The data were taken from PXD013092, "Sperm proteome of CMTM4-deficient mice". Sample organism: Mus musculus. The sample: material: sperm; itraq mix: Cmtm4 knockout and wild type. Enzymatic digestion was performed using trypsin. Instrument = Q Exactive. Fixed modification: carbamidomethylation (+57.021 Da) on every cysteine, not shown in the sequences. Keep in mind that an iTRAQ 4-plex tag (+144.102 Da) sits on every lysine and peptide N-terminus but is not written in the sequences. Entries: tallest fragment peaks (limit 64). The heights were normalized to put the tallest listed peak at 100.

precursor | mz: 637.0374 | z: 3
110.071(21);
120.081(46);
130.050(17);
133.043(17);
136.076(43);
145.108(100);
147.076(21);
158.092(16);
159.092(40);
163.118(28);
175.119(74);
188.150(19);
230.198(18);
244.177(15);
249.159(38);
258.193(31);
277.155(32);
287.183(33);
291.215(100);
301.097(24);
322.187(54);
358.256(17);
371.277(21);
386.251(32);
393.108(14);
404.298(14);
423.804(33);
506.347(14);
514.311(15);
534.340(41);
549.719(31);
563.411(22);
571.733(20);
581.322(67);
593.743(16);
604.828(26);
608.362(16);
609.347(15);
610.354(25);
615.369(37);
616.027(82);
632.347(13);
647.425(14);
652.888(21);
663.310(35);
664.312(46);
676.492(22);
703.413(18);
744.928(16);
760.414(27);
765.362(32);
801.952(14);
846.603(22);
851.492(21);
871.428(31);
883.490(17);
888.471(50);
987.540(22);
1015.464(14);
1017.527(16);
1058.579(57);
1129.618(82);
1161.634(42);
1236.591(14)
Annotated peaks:
291.215,y1
1161.634,y7
581.322,y7^2
258.193,b1
371.277,b2
534.340,b3
647.425,b4
230.198,a1
506.347,a3
136.076,imm. Y
145.108,tag ion
Best match: ILYLTPEQEKDK
Chance of being right: 99%
Could also be: -
Modified residues: only the fixed ones | Precursor error: -1.6 ppm | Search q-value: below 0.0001 | Protein match: Eukaryotic peptide chain release factor subunit 1 (Etf1, Q8BWY3) | Neutral mass: 1908.090 Da